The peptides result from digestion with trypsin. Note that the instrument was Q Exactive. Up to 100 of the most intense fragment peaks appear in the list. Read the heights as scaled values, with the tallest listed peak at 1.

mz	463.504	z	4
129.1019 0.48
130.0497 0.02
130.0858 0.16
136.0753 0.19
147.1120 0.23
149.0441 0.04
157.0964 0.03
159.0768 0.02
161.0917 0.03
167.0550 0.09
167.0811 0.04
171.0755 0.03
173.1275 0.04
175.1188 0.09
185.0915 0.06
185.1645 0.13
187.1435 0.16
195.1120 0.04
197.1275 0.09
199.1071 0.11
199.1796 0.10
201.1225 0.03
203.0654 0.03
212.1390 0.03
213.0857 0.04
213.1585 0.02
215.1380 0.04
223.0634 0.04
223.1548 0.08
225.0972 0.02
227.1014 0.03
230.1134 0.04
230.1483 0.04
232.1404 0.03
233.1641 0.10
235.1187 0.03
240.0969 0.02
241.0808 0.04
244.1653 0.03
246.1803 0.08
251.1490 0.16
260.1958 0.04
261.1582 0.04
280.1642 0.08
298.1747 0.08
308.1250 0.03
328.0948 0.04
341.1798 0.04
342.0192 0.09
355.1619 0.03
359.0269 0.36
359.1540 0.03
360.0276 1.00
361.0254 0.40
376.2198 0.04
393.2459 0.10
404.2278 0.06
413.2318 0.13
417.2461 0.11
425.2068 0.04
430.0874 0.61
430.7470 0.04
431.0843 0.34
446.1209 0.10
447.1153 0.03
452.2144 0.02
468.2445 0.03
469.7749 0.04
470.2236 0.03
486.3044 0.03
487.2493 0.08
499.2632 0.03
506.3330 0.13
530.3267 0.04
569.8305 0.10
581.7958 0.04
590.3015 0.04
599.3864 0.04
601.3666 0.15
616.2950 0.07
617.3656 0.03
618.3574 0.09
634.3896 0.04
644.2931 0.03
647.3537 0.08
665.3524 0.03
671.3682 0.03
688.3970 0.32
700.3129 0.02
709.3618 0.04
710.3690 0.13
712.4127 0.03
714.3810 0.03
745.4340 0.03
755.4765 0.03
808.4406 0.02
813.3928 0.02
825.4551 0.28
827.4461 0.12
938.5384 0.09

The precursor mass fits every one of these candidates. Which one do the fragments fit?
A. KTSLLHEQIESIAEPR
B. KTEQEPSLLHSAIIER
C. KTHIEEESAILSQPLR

B - KTEQEPSLLHSAIIER.

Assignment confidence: 99%
Fragment assignments:
175.1188,y1
212.1390,b2-H2O
230.1483,b2
280.1642,int(PSL-H2O)
298.1747,int(PSL)
341.1798,b3-H2O
355.1619,int(QEP)
359.1540,int(TEQ)
404.2278,y7-H2O++
413.2318,y7++
417.2461,y3
469.7749,y8++
470.2236,b4-NH3
487.2493,b4
530.3267,y4
569.8305,y10++
601.3666,y5
616.2950,b5
618.3574,y11++
671.3682,y6-NH3
688.3970,y6
709.3618,b13-NH3++
825.4551,y7
938.5384,y8